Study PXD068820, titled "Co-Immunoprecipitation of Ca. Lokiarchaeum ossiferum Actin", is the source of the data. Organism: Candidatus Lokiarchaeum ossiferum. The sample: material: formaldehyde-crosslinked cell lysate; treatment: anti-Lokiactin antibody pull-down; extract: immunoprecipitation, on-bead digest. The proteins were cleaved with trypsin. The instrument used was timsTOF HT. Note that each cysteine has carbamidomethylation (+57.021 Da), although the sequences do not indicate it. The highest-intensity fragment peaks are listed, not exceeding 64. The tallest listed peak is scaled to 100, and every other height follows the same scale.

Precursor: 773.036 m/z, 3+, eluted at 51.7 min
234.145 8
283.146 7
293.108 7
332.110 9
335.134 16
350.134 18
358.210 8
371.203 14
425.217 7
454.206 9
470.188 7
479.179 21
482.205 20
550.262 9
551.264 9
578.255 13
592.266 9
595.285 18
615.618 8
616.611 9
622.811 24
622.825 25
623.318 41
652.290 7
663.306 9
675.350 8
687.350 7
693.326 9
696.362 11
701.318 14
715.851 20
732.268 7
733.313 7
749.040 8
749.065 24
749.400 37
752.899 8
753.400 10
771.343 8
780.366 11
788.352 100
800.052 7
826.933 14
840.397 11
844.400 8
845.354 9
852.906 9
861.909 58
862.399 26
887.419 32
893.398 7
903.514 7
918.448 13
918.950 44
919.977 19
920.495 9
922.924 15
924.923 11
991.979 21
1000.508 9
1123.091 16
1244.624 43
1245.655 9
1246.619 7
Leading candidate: GNYFIYEGEPFLVSTNDHSK
P(correct): 99%
Lower-ranked matches: none in contention
Modified residues: none
Calculated mass: 2316.0699 Da
Cleavages seen: 13 of 19
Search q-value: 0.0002
Ions assigned: 234.15 = y2, 371.20 = y3, 701.32 = y6, 788.35 = y7, 887.42 = y8, 1000.51 = y9, 1244.62 = y11, 622.81 = y11^2+, 687.35 = y12^2+, 715.85 = y13^2+, 780.37 = y14^2+, 861.91 = y15^2+, 918.45 = y16^2+, 991.98 = y17^2+, 335.13 = b3, 482.21 = b4, 595.29 = b5, 852.91 = y15-H2O^2+, 578.26 = b5-NH3, 454.21 = a4, 350.13 = int. YEG, 358.21 = int. PFL, 479.18 = int. YEGE